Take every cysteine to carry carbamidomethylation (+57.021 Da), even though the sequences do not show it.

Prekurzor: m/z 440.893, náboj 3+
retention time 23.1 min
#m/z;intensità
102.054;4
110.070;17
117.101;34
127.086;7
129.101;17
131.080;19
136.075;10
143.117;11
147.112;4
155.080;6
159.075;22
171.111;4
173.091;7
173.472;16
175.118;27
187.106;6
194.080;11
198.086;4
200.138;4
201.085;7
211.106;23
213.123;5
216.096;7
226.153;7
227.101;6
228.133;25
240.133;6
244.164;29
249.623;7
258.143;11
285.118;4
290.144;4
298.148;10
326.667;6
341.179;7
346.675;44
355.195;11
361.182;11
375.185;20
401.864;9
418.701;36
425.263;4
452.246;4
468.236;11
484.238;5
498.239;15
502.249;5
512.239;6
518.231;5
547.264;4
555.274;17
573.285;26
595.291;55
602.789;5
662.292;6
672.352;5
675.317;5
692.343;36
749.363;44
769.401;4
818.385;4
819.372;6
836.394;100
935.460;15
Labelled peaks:
175.118 y1
290.144 y2
361.182 y3
498.239 y4
249.623 y4++
595.291 y5
298.148 y5++
692.343 y6
346.675 y6++
749.363 y7
375.185 y7++
836.394 y8
418.701 y8++
935.460 y9
468.236 y9++
547.264 y11++
228.133 b2
675.317 y6-NH3
818.385 y8-H2O
819.372 y8-NH3
602.789 y12-NH3++
211.106 b2-NH3
555.274 b6-NH3
200.138 a2
127.086 int GP-CO
131.080 int SA-CO
143.117 int AV-CO
155.080 int GP
159.075 int SA
171.111 int AV
187.106 int VS
198.086 int QS-H2O
216.096 int QS
240.133 int SAV-H2O
258.143 int SAV
341.179 int VSGP
518.231 int PPHAD
110.070 immonium H
Peptide matches:
#1 VQSAVSGPPHADR (prob. 99%)
Modified residues: none
Elemental formula: C55H89N19O19
Theoretical neutral mass: 1319.6582 Da
Explained intensity: 72%
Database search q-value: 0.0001
Precursor neutral mass: 1319.657 Da
Order not shown by the fragments: V1-Q2, S3-A4

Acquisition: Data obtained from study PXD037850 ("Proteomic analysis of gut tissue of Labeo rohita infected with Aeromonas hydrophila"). This one is from Labeo rohita. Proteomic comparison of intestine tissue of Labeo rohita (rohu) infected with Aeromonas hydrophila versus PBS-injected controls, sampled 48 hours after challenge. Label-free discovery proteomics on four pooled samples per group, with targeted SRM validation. Experimental condition: material: intestine tissue; treatment: vehicle (PBS injection); time: 48 hours post infection. Proteolytic enzyme: trypsin. Run on Orbitrap Fusion, fragmented with HCD.